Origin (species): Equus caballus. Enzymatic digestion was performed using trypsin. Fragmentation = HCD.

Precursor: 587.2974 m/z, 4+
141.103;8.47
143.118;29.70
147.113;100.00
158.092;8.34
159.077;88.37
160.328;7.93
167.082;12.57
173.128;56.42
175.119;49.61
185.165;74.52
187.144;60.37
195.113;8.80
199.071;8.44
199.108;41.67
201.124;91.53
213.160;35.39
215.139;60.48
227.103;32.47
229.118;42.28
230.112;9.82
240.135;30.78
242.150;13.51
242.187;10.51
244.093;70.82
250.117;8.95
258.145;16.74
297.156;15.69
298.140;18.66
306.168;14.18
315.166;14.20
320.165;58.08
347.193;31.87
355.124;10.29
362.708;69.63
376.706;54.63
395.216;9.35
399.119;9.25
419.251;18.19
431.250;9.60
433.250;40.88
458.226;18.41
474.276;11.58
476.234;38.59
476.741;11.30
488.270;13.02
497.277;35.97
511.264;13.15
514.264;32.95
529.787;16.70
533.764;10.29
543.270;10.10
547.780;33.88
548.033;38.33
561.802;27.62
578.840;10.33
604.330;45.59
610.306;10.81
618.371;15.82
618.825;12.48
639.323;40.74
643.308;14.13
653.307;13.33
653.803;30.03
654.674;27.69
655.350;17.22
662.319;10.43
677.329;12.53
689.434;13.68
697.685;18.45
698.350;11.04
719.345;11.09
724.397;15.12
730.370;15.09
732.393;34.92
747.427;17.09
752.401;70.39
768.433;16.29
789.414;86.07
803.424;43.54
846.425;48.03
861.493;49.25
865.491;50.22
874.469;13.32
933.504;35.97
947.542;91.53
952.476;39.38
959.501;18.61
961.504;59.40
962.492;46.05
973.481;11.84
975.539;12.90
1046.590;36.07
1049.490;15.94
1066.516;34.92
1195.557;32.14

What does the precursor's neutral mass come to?
By the relation M = (m/z − 1.00728) × 4, M is 2345.160 Da.

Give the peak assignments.
147.113 → y1
159.077 → b2
230.112 → y4-NH3²⁺
258.145 → y2-H2O
347.193 → y3
395.216 → y7²⁺
458.226 → y4-H2O
476.234 → y4
476.741 → y8²⁺
511.264 → int PEQR
533.764 → y9²⁺
547.780 → y18⁴⁺
548.033 → y18⁴⁺ 13C
604.330 → y5
639.323 → int PEQRQ
653.307 → y11-H2O²⁺
653.803 → y11-NH3²⁺
654.674 → y16³⁺
662.319 → y11²⁺
697.685 → y17³⁺
732.393 → y6
752.401 → int PEQRQI
789.414 → y7
952.476 → y8
1049.490 → y9-NH3
1066.516 → y9
1195.557 → y10

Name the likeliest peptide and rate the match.
ASPEQRQILQENYGQKEAEK [0.99]